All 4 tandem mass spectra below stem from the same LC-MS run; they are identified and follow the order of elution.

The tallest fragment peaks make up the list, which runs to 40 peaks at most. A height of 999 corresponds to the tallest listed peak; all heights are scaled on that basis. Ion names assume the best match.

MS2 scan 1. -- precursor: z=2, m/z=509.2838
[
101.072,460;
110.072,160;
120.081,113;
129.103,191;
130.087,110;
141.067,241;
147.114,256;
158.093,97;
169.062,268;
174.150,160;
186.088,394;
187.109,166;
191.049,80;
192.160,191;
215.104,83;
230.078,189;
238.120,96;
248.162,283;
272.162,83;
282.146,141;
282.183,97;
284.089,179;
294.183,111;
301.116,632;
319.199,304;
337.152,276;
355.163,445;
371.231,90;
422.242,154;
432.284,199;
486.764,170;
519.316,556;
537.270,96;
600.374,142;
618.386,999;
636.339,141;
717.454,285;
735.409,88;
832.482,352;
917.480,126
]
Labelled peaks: 147.114 y1 +K; 248.162 y2 +T; 319.199 y3 +A; 432.284 y4 +L; 519.316 y5 +S; 618.386 y6 +V; 717.454 y7 +V; 832.482 y8 +D; 186.088 b2 +AN; 301.116 b3 +D; 129.103 y1-H2O; 130.087 y1-NH3; 600.374 y6-H2O; 169.062 b2-NH3; 284.089 b3-NH3; 158.093 a2; 187.109 int. VS; 215.104 int. DV; 230.078 int. ND; 272.162 int. SLA; 371.231 int. VSLA
Ranked matches:
1) ANDVVSLATK (prob. 0.99)

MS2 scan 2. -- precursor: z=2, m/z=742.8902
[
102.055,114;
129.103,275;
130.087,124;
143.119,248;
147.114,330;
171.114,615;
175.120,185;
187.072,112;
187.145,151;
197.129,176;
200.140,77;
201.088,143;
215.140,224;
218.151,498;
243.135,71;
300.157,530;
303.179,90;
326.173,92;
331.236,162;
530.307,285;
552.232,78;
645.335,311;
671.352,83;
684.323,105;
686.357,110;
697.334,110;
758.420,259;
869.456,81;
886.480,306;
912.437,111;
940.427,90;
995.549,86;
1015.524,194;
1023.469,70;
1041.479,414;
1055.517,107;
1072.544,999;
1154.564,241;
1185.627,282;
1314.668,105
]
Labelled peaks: 175.120 y1 +R; 303.179 y2 +Q; 530.307 y4 +NL; 645.335 y5 +D; 758.420 y6 +I; 886.480 y7 +Q; 1015.524 y8 +E; 1072.544 y9 +G; 1185.627 y10 +L; 1314.668 y11 +E; 171.114 b2 +VA; 300.157 b3 +E; 869.456 y7-NH3; 1055.517 y9-NH3; 143.119 a2; 187.072 int. GE; 201.088 int. AE; 215.140 int. EL-CO; 243.135 int. EL; 102.055 imm E
Ranked matches:
1) VAELGEQIDNLQR (prob. 0.99)

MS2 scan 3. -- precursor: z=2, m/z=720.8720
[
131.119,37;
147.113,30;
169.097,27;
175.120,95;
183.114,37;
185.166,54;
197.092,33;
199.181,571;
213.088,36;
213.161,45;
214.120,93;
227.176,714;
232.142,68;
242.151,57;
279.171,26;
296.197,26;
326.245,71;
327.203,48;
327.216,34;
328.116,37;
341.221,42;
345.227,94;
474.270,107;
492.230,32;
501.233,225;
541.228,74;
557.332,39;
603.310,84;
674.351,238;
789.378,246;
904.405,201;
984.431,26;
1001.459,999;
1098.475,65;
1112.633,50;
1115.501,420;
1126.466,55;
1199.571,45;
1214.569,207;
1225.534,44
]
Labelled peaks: 175.120 y1 +R; 232.142 y2 +G; 345.227 y3 +L; 474.270 y4 +E; 603.310 y5 +E; 674.351 y6 +A; 789.378 y7 +D; 904.405 y8 +D; 1001.459 y9 +P; 501.233 y9++; 1115.501 y10 +N; 1214.569 y11 +V; 227.176 b2 +LL; 326.245 b3 +V; 327.216 y3-H2O; 984.431 y9-NH3; 492.230 y9-H2O++; 1098.475 y10-NH3; 199.181 a2; 185.166 int. LV-CO; 213.088 int. PD; 213.161 int. LV; 214.120 int. VN; 327.203 int. LVN; 328.116 int. PDD
Ranked matches:
1) LLVNPDDAEELGR (prob. 0.99)

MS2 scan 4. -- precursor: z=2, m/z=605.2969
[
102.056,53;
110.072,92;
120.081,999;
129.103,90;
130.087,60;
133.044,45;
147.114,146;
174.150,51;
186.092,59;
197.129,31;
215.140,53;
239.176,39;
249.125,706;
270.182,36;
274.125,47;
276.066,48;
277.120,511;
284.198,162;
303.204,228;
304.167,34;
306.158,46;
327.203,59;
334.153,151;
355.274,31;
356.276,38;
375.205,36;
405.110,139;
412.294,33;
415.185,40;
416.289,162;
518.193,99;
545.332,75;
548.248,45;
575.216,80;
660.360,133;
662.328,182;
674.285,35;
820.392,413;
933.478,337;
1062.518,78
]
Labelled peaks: 147.114 y1 +K; 303.204 y3 +GV; 416.289 y4 +L; 545.332 y5 +E; 660.360 y6 +D; 820.392 y7 +C[Carbamidomethyl]; 933.478 y8 +I; 1062.518 y9 +E; 277.120 b2 +FE; 129.103 y1-H2O; 130.087 y1-NH3; 249.125 a2; 270.182 int. LGV; 274.125 int. IC[Carbamidomethyl]; 276.066 int. C[Carbamidomethyl]D; 405.110 int. C[Carbamidomethyl]DE; 415.185 int. DELG; 518.193 int. EIC[Carbamidomethyl]D; 102.056 imm E; 120.081 imm F; 133.044 imm C(cam)
Ranked matches:
1) FEIC[Carbamidomethyl]DELGVK (prob. 0.99)

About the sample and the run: Sample organism: Homo sapiens. Fragmentation was carried out by HCD.